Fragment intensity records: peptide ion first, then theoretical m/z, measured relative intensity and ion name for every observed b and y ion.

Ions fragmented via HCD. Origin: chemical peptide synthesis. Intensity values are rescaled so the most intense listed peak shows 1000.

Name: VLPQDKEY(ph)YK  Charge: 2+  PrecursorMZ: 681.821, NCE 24
213.16, 50 (b2+)
575.74, 1000 (y8++)
632.29, 60 (y9++)
810.34, 10 (y5+)
925.37, 10 (y6+)
1150.48, 100 (y8+)

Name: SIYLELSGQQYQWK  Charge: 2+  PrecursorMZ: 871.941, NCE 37
147.11, 192 (y1+)
201.12, 827 (b2+)
333.19, 615 (y2+)
364.19, 1000 (b3+)
461.25, 269 (y3+)
477.27, 154 (b4+)
606.31, 96 (b5+)
624.31, 461 (y4+)
752.37, 173 (y5+)
880.43, 77 (y6+)
937.45, 346 (y7+)
1024.48, 481 (y8+)
1137.57, 269 (y9+)
1266.61, 192 (y10+)
1379.70, 58 (y11+)

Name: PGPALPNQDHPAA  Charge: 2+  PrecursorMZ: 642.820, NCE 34
155.08, 140 (b2+)
252.13, 100 (b3+)
258.14, 240 (y3+)
323.17, 470 (b4+)
395.20, 50 (y4+)
425.20, 40 (y8++)
436.26, 260 (b5+)
481.74, 40 (y9++)
510.23, 30 (y5+)
565.78, 110 (y11++)
594.29, 30 (y12++)
752.33, 40 (y7+)
849.38, 1000 (y8+)
962.47, 130 (y9+)
1027.50, 100 (b10+)
1033.51, 50 (y10+)
1187.58, 60 (y12+)

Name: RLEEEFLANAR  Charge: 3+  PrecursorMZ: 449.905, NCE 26
175.12, 30 (y1+)
216.12, 20 (y4++)
246.16, 30 (y2+)
270.19, 30 (b2+)
272.66, 80 (y5++)
346.20, 30 (y6++)
360.20, 240 (y3+)
399.24, 50 (b3+)
402.70, 10 (b6++)
431.24, 1000 (y4+)
528.28, 160 (b4+)
544.32, 430 (y5+)
657.32, 640 (b5+)
691.39, 100 (y6+)
804.39, 560 (b6+)
917.47, 50 (b7+)

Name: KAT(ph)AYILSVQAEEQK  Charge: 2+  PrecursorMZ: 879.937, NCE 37
147.11, 360 (y1+)
200.14, 1000 (b2+)
275.17, 440 (y2+)
381.15, 80 (b3+)
404.21, 280 (y3+)
533.26, 600 (y4+)
604.29, 773 (y5+)
615.25, 133 (b5+)
728.34, 213 (b6+)
732.35, 493 (y6+)
831.42, 493 (y7+)
841.42, 160 (b7+)
918.45, 973 (y8+)
1031.54, 893 (y9+)
1144.62, 600 (y10+)
1307.68, 293 (y11+)
1378.72, 187 (y12+)

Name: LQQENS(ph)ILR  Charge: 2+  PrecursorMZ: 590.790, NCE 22
175.12, 200 (y1+)
242.15, 1000 (b2+)
288.20, 130 (y2+)
370.21, 120 (b3+)
401.29, 60 (y3+)
470.22, 170 (y7++)
499.25, 90 (b4+)
534.25, 340 (y8++)
568.29, 100 (y4+)
682.33, 150 (y5+)
811.37, 200 (y6+)
939.43, 440 (y7+)

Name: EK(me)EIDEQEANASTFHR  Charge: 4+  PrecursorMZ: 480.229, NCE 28
175.12, 300 (y1+)
230.13, 20 (y3++)
272.16, 60 (b2+)
280.65, 60 (y4++)
312.18, 370 (y2+)
324.17, 90 (y5++)
359.69, 250 (y6++)
379.68, 70 (b6++)
401.20, 250 (b3+)
416.71, 330 (y7++)
443.71, 150 (b7++)
452.23, 530 (y8++)
459.25, 430 (y3+)
508.23, 300 (b8++)
514.29, 260 (b4+)
516.75, 340 (y9++)
560.29, 590 (y4+)
580.78, 80 (y10++)
629.31, 810 (b5+)
636.29, 80 (b11++)
647.33, 1000 (y5+)
718.36, 520 (y6+)
758.36, 340 (b6+)
759.35, 120 (y13++)
832.41, 270 (y7+)
886.42, 170 (b7+)
903.44, 120 (y8+)
1015.46, 30 (b8+)

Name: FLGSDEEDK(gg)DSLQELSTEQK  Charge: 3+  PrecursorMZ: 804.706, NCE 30
147.11, 130 (y1+)
261.16, 700 (b2+)
275.17, 230 (y2+)
318.18, 170 (b3+)
404.21, 160 (y3+)
405.21, 60 (b4+)
481.74, 30 (y8++)
505.26, 320 (y4+)
520.24, 60 (b5+)
592.29, 1000 (y5+)
705.38, 630 (y6+)
760.38, 100 (y12++)
778.33, 40 (b7+)
817.90, 80 (y13++)
834.42, 760 (y7+)
882.42, 90 (y14++)
893.35, 70 (b8+)
946.94, 70 (y15++)
962.48, 620 (y8+)
1004.45, 120 (y16++)
1004.95, 80 (b17++)
1047.97, 100 (y17++)
1075.56, 180 (y9+)
1076.48, 700 (y18++)
1133.02, 70 (y19++)
1133.50, 120 (b19++)
1135.49, 50 (b9+)
1162.59, 270 (y10+)
1277.62, 240 (y11+)
1337.55, 50 (b11+)
1450.63, 30 (b12+)
1519.76, 40 (y12+)
1634.79, 40 (y13+)